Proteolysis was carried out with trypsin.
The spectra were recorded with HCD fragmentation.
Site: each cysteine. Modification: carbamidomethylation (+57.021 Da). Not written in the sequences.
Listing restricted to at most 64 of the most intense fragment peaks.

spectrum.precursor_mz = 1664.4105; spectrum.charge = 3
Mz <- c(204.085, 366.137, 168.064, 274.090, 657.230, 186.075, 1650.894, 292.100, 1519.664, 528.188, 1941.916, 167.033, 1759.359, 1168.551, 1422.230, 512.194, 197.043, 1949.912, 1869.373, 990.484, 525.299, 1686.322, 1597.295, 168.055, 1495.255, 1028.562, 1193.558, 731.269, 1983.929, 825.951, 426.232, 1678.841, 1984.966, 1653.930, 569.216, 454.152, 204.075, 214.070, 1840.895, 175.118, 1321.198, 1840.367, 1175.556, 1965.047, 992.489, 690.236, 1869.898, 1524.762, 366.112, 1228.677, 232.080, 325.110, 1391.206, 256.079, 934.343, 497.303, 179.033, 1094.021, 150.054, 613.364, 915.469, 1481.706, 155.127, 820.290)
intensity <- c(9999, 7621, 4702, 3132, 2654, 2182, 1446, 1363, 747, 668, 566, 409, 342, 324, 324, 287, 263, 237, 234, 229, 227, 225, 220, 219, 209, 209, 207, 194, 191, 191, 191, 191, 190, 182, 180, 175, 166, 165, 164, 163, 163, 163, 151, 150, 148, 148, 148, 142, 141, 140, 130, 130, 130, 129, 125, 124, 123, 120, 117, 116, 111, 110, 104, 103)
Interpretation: SN[Glycan:HexNAc4Hex5Fuc1NeuAc2]YTPITNVPPEVTVLTNSPVELR, 0.90
Calculated monoisotopic mass: 4990.2110 Da
Error: -0.3 ppm
Matched intensity: 81%
Bonds covered: 6 of 23
Order taken from the database: S1-I6, T7-V9, P10-V13, T14-V15, L16-S19, P20-L23
Fragment ions: [(168.064, "oxonium HexNAc-2H2O"), (175.118, "y1"), (186.075, "oxonium HexNAc-H2O"), (204.085, "oxonium HexNAc"), (274.090, "oxonium NeuAc-H2O"), (292.100, "oxonium NeuAc"), (366.137, "oxonium HexHexNAc"), (426.232, "int(PITN)"), (512.194, "oxonium HexHexNAcFuc"), (525.299, "int(PITNV)"), (528.188, "oxonium Hex2HexNAc"), (613.364, "y5"), (657.230, "oxonium HexHexNAcNeuAc"), (825.951, "y15²⁺"), (990.484, "b9"), (1028.562, "y9"), (1228.677, "y11"), (1422.230, "Y1²⁺"), (1495.255, "Y1+Fuc²⁺"), (1650.894, "y15"), (1965.047, "y18")]